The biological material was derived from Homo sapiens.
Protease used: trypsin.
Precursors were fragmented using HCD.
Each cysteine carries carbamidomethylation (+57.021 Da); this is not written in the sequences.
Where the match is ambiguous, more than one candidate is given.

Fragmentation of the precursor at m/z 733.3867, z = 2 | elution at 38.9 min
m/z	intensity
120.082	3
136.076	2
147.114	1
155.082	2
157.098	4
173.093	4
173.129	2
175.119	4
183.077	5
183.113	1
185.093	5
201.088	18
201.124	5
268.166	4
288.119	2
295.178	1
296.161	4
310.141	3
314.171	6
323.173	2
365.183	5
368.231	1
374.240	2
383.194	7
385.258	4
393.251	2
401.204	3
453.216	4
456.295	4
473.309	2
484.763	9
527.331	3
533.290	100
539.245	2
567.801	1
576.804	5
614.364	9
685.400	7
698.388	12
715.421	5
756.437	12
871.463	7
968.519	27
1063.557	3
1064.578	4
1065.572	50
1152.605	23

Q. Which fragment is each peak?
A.
175.119 → y1 +R
385.258 → y3 +PL
456.295 → y4 +A
527.331 → y5 +A
614.364 → y6 +S
685.400 → y7 +A
756.437 → y8 +A
871.463 → y9 +D
968.519 → y10 +P
484.763 → y10^2
1065.572 → y11 +P
533.290 → y11^2
1152.605 → y12 +S
576.804 → y12^2
201.088 → b2 +EA
314.171 → b3 +I
401.204 → b4 +S
368.231 → y3-NH3
567.801 → y12-H2O^2
183.077 → b2-H2O
296.161 → b3-H2O
383.194 → b4-H2O
173.093 → a2
157.098 → int(SP-CO)
173.129 → int(IS-CO)
183.113 → int(IS-H2O)
185.093 → int(SP)
201.124 → int(IS)
310.141 → int(PPD)
539.245 → int(PPDAAS)

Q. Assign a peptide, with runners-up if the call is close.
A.
1. EAISPPDAASAAPLR	99%